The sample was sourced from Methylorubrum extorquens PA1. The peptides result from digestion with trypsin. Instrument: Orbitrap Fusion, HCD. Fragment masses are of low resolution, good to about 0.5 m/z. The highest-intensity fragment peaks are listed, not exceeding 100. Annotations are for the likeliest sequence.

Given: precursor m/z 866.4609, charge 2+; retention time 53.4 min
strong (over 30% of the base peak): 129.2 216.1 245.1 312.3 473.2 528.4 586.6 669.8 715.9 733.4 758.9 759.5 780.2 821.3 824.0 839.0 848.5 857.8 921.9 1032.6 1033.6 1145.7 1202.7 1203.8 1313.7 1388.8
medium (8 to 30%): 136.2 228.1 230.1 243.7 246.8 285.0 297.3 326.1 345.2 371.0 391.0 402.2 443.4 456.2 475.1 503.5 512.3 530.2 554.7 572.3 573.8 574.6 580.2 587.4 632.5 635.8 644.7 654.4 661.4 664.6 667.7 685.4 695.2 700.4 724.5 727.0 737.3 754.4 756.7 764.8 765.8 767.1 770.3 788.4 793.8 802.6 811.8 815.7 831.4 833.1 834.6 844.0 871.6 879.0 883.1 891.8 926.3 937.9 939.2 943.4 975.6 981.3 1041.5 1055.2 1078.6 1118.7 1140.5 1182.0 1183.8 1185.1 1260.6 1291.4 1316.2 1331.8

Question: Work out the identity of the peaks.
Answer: 402.2 [y3], 473.2 [y4], 586.6 [y5], 733.4 [y6], 975.6 [y8], 1032.6 [y9], 1145.7 [y10], 1202.7 [y11], 1331.8 [y12], 1388.8 [y13], 758.9 [y14(2+)], 802.6 [y15(2+)], 129.2 [b2], 216.1 [b3], 530.2 [b6], 700.4 [b8], 871.6 [b10], 512.3 [b6-H2O], 857.8 [p-H2O(2+)], 1033.6 [y9 M+1], 1203.8 [y11 M+1]

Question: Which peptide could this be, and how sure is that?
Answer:
* GASKGEGLGNQFLANIR: 0.99

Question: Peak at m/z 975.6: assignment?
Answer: At m/z 975.6 the ion is y8, which denotes the last 8 residues (NQFLANIR), charge 1+.

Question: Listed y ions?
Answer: y3, y4, y5, y6, y8, y9, y10, y11, y12, y13, y14 and y15.

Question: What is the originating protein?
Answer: Ribosome-binding ATPase YchF (ychF, A0AAX3W8B4), residues 80 to 96; number of other genes with the same peptide: 1.

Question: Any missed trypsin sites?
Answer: Uncut after K4; total 1.